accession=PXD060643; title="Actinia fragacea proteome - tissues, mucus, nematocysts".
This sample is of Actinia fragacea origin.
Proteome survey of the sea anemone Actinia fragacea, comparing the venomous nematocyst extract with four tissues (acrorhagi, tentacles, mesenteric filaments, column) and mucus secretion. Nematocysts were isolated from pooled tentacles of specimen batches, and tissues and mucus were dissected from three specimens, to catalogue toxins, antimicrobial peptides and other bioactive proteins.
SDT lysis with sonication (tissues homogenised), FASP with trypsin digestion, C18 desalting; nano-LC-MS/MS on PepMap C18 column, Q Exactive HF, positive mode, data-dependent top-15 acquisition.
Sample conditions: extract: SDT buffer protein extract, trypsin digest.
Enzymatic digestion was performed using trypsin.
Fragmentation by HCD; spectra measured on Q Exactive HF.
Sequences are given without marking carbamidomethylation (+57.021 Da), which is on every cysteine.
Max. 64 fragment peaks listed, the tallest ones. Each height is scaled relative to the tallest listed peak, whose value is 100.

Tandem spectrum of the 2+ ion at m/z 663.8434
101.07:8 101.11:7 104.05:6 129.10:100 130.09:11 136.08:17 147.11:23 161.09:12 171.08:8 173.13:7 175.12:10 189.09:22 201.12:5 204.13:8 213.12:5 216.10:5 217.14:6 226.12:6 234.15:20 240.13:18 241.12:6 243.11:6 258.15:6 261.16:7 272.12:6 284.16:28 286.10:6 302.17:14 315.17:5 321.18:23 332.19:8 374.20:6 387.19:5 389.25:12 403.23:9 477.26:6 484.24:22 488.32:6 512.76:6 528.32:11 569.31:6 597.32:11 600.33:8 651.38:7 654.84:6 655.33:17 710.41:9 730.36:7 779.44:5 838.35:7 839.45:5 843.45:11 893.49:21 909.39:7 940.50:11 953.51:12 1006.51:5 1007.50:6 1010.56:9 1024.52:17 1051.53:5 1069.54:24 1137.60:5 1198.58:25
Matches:
1) KEETELLYSSK - 0.99
Elemental formula: C58H95N13O22
Theoretical neutral mass: 1325.6715 Da
Error: +0.6 ppm
Share of listed intensity explained: 53%
Cleavages seen: 10 of 10
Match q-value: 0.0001
Protein match: Lamin-A-like isoform X2 (LOC116306100, A0A6P8IXY5)
Position in protein: 268-278
Ion assignments:
m/z 101.11: a1
m/z 129.10: y1-18
m/z 130.09: y1-17
m/z 136.08: imm. Y
m/z 147.11: y1
m/z 234.15: y2
m/z 240.13: b2-18
m/z 241.12: b2-17
m/z 258.15: b2
m/z 321.18: y3
m/z 387.19: b3
m/z 484.24: y4
m/z 597.32: y5
m/z 654.84: prec-18^2
m/z 655.33: prec-17^2
m/z 710.41: y6
m/z 730.36: b6
m/z 839.45: y7
m/z 843.45: b7
m/z 940.50: y8
m/z 1006.51: b8
m/z 1051.53: y9-18
m/z 1069.54: y9
m/z 1198.58: y10